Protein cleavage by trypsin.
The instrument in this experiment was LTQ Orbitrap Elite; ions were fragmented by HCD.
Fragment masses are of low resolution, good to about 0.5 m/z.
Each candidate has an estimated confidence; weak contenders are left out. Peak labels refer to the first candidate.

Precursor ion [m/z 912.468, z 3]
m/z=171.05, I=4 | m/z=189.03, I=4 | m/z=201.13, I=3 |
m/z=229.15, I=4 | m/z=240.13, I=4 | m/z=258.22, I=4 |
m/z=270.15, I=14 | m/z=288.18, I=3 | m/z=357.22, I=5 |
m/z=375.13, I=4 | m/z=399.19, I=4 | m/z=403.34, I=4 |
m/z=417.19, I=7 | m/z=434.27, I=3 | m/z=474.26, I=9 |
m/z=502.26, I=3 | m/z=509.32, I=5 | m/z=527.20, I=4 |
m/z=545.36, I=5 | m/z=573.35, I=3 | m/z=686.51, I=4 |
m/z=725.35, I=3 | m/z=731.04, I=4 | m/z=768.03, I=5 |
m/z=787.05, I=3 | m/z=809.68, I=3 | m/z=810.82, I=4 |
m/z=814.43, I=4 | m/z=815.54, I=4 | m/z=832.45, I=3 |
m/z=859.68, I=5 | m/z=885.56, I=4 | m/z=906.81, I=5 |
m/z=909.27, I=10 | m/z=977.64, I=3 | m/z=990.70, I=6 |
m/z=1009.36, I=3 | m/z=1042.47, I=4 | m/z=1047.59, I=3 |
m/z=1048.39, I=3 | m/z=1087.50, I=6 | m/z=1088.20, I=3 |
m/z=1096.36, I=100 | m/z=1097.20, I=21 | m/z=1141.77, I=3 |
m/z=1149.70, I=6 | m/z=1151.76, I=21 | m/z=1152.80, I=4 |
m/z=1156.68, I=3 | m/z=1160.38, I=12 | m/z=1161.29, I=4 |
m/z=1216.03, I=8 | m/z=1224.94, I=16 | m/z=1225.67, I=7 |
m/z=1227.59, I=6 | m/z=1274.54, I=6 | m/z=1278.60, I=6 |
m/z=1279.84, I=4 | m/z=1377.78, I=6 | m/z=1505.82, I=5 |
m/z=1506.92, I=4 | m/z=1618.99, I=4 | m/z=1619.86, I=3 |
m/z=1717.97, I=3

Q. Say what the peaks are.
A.
| m/z | ion |
|---|---|
| 403.34 | y_3 |
| 502.26 | y_4 |
| 1149.70 | y_10 |
| 1278.60 | y_11 |
| 1377.78 | y_12 |
| 1505.82 | y_13 |
| 1618.99 | y_14 |
| 1717.97 | y_15 |
| 859.68 | y_15 2+ |
| 909.27 | y_16 2+ |
| 1047.59 | y_18 2+ |
| 1096.36 | y_19 2+ |
| 1160.38 | y_20 2+ |
| 1224.94 | y_21 2+ |
| 1274.54 | y_22 2+ |
| 189.03 | b_2 |
| 288.18 | b_3 |
| 417.19 | b_4 |
| 545.36 | b_5 |
| 258.22 | y_2-NH3 |
| 171.05 | b_2-H2O |
| 270.15 | b_3-H2O |
| 399.19 | b_4-H2O |
| 1506.92 | y_13 isotope |
| 1619.86 | y_14 isotope |

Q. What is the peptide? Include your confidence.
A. STVEQPNYVVIQVESMDSNIVKQK (99%)

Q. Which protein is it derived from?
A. Sulfatase (Ccel_3207, B8I0U1, Ruminiclostridium cellulolyticum), residues 245 to 268.

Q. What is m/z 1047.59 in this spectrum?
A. m/z 1047.59 is assigned as y_18 2+, that is, the last 18 residues (NYVVIQVESMDSNIVKQK), charge 2+.

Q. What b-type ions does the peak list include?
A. b2, b3, b4 and b5.